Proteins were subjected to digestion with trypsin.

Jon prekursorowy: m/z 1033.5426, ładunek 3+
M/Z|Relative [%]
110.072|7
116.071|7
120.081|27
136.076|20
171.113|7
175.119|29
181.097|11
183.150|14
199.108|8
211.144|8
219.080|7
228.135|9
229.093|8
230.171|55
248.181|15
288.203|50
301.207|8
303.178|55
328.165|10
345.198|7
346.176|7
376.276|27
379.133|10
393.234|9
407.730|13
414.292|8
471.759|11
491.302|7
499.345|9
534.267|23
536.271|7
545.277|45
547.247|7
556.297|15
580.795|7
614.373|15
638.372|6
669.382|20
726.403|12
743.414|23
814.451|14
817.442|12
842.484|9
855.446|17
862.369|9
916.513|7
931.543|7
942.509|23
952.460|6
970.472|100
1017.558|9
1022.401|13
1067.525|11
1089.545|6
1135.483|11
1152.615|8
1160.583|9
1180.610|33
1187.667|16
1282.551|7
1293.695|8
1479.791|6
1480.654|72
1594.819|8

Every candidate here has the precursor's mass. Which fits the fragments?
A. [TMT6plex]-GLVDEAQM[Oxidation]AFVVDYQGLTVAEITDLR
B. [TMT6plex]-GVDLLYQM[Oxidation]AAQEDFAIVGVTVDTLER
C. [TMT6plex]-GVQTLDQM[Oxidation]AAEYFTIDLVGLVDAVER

A, namely [TMT6plex]-GLVDEAQM[Oxidation]AFVVDYQGLTVAEITDLR.

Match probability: 99%
Fragment assignments: 230.171 cleaved tag, 288.203 y2, 175.119 y1, 120.081 F immonium, 743.414 b5, 942.509 b7, 136.076 Y immonium, 1187.667 y11, 614.373 b4, 814.451 b6, 817.442 y7, 1017.558 y9, 1160.583 b9, 499.345 b3, 916.513 y8, 1089.545 b8
Probably mixed in: [TMT6plex]-YYLGEDPILNNVPTFLC[Carbamidomethyl]WEEDQR, 3+, precursor 1034.18. Ions: 303.178 y2, 547.247 y4, 556.297 b2, 669.382 b3, 726.403 b4, 855.446 b5, 862.369 y6, 970.472 b6, 1022.401 y7, 1067.525 b7, 1135.483 y8, 1180.610 b8, 1282.551 y9, 1293.695 b9, 1480.654 y11